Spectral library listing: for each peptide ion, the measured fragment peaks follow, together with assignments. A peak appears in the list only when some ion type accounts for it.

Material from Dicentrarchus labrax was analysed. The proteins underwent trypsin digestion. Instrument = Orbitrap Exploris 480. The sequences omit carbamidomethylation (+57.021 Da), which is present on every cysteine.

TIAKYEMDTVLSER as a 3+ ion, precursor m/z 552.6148
136.076 15 "imm. Y"; 173.129 10 "int. TV-CO"; 175.119 24 "y1"; 187.144 100 "a2"; 200.139 14 "int. AK"; 201.123 7 "int. TV"
215.139 20 "b2"; 391.194 34 "y3"; 504.278 74 "y4"; 603.346 22 "y5"; 704.397 14 "y6"; 706.379 7 "b6"
950.462 8 "y8"; 952.444 8 "b8"; 1035.482 7 "b9-H2O"; 1079.505 9 "y9"; 1242.568 16 "y10"
ID confidence: 99%